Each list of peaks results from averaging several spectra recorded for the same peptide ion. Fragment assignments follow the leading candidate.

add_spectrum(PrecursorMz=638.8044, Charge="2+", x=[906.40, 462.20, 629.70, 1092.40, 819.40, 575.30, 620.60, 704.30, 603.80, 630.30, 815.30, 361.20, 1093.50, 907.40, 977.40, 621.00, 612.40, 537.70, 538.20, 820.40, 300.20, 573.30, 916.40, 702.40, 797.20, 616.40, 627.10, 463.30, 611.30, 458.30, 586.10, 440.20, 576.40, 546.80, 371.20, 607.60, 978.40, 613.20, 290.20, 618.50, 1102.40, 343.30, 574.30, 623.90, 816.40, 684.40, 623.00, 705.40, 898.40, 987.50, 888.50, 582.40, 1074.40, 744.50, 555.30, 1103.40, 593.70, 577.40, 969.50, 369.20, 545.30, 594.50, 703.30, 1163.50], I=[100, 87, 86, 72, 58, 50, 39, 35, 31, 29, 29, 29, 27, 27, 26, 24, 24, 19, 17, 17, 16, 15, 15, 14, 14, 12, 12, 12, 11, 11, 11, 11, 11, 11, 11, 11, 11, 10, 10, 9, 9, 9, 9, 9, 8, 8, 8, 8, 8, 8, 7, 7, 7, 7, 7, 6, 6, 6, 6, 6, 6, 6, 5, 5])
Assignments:
* 290.20 = y_2
* 300.20 = b_3
* 361.20 = y_3
* 371.20 = b_4
* 440.20 = b_5-H2O
* 458.30 = b_5
* 462.20 = y_4
* 463.30 = y_4 isotope
* 545.30 = a_6
* 546.80 = y_10++
* 555.30 = b_6-H2O
* 573.30 = b_6
* 575.30 = y_5
* 576.40 = y_5 isotope
* 582.40 = y_11++
* 629.70 = precursor-H2O++
* 702.40 = b_7
* 703.30 = b_7 isotope
* 704.30 = y_6
* 705.40 = y_6 isotope
* 815.30 = b_8
* 816.40 = b_8 isotope
* 819.40 = y_7
* 820.40 = y_7 isotope
* 898.40 = b_9-H2O
* 906.40 = y_8
* 907.40 = y_8 isotope
* 916.40 = b_9
* 969.50 = b_10-H2O
* 977.40 = y_9
* 978.40 = y_9 isotope
* 987.50 = b_10
* 1092.40 = y_10
* 1093.50 = y_10 isotope
* 1102.40 = b_11
* 1103.40 = b_11 isotope
* 1163.50 = y_11
Rank 1: LADASDEITADR [99%]
Modified residues: none | Source protein: Translation initiation factor rli1 (rli1, O60102) | Residues: 336-347 | Taxon: Schizosaccharomyces pombe

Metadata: The sample is from Schizosaccharomyces pombe. Ions fragmented via CID. Fragment m/z values are accurate only to about 0.5.